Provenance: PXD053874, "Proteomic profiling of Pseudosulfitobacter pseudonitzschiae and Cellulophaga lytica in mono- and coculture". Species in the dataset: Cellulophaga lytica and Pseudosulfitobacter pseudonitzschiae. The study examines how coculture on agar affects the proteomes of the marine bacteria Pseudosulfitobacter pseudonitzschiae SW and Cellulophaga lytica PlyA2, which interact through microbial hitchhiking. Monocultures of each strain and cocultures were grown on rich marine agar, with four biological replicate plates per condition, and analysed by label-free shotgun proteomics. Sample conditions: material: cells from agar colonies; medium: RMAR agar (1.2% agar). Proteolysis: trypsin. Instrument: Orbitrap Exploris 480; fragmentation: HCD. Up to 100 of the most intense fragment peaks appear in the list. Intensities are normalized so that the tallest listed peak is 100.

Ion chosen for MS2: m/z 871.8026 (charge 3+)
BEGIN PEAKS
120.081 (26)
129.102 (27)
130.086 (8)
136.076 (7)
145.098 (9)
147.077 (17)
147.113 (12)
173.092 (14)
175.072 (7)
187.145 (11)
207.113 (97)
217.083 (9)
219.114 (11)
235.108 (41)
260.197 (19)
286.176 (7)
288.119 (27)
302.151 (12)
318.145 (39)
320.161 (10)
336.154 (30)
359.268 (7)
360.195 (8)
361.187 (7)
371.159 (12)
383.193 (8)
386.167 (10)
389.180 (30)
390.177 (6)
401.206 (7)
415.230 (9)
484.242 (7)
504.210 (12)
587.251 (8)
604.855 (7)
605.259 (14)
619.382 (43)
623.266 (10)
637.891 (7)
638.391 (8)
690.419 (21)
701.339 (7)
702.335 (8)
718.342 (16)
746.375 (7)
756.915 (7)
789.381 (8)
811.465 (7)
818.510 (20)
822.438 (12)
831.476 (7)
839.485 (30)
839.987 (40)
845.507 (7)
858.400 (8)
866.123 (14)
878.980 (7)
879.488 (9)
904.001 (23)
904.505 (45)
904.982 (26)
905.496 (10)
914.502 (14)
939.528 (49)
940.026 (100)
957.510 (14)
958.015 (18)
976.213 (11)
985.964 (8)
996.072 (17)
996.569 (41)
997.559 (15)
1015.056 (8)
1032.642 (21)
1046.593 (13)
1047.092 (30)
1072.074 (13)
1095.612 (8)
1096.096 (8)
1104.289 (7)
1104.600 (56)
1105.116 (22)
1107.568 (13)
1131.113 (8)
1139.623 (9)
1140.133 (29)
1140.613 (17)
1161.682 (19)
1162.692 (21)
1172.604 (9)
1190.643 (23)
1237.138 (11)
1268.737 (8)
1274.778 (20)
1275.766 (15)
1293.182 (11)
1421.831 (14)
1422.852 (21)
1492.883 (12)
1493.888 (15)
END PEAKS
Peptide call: SFTADTLAEGQAFLETLKAPYVLK
Est. probability: 99%
Close rivals: nothing close
Chemical formula: C121H189N27O37; Monoisotopic mass: 2612.3738 Da; Explained intensity: 64%; Bonds covered: 18 of 23; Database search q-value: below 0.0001; Source protein: Phosphoribosylamine--glycine ligase (purD, F0RHE9); Location: 126-149; Observed mass: 2612.386 Da; Stretches of unproven order: S1-F2, A4-D5, G10-Q11, T16-L17, P20-Y21
Interpreted peaks: 147.113 [y1], 260.197 [y2], 359.268 [y3], 619.382 [y5], 690.419 [y6], 818.510 [y7], 1032.642 [y9], 1161.682 [y10], 1274.778 [y11], 637.891 [y11^2], 1421.831 [y12], 1492.883 [y13], 839.485 [y15^2], 904.001 [y16^2], 939.528 [y17^2], 996.072 [y18^2], 1046.593 [y19^2], 1139.623 [y21^2], 235.108 [b2], 336.154 [b3], 623.266 [b6], 129.102 [y1-18], 130.086 [y1-17], 1131.113 [y21-17^2], 318.145 [b3-18], 389.180 [b4-18], 504.210 [b5-18], 605.259 [b6-18], 718.342 [b7-18], 789.381 [b8-18], 207.113 [a2], 866.123 [p-17^3], 145.098 [internal TA-28], 173.092 [internal TA], 217.083 [internal DT], 219.114 [internal AF], 286.176 [internal TLA], 288.119 [internal TAD], 302.151 [internal FTA-18], 320.161 [internal FTA], 360.195 [internal PYV], 386.167 [internal AEGQ], 401.206 [internal ADTL], 120.081 [imm. F], 136.076 [imm. Y], 638.391 [y11^2 isotope], 839.987 [y15^2 isotope], 904.505 [y16^2 isotope], 940.026 [y17^2 isotope], 1047.092 [y19^2 isotope], 1162.692 [y10 isotope], 1493.888 [y13 isotope]